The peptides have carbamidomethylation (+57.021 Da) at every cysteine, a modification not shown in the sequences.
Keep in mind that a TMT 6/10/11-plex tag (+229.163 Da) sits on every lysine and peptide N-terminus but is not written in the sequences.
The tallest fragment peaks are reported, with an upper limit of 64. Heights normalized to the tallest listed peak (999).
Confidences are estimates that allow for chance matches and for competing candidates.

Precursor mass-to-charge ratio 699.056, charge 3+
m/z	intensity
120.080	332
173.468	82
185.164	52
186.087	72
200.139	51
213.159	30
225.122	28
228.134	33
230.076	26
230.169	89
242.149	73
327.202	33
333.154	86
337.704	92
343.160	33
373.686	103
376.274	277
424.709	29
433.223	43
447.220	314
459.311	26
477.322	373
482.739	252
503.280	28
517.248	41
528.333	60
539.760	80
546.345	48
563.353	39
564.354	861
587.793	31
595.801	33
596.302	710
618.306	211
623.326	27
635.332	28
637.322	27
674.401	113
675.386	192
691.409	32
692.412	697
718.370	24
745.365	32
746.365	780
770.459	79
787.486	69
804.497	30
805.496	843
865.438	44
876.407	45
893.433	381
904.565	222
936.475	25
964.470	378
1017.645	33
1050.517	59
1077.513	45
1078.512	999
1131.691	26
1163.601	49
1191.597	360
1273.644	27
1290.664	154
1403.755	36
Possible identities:
1. SWDQFANLVLQSTK (0.99)
Mods: only the fixed ones; Elemental formula: C90[13C]8H153N21[15N]2O27; Theoretical neutral mass: 2094.1515 Da; Bond coverage: 12 of 13; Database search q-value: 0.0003; Stretches of unproven order: S1-W2
Assignments:
120.08,Imm-F
185.16,internal-LV-CO
186.09,internal-AN
200.14,internal-NL-CO
213.16,internal-LV
228.13,internal-NL
230.17,whole tag
242.15,internal-LQ
327.20,internal-NLV
333.15,internal-FAN
337.70,y4-H2O++
376.27,y1
459.31,y2-H2O
477.32,y2
503.28,b2
546.35,y3-H2O
564.35,y3
618.31,b3
674.40,y4-H2O
675.39,y4-NH3
692.41,y4
718.37,a4
746.37,b4
787.49,y5-H2O
805.50,y5
865.44,a5
876.41,b5-NH3
893.43,b5
904.57,y6
936.48,a6
964.47,b6
1017.65,y7
1050.52,a7
1078.51,b7
1131.69,y8
1163.60,a8
1191.60,b8
1273.64,b9-NH3
1290.66,b9
1403.76,b10

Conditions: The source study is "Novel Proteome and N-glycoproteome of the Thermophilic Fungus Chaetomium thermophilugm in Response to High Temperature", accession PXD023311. Origin (species): Thermochaetoides thermophila. Conditions of this sample: strain: CGMCC 3.17990; material: mycelium; medium: CCM medium; time: 3 days growth; temperature: 30, 50 and 55 °C mixed in one TMT set; fraction: 8. The digesting enzyme was trypsin. The peptide ions were fragmented by HCD; the mass spectrometer was Q Exactive Plus.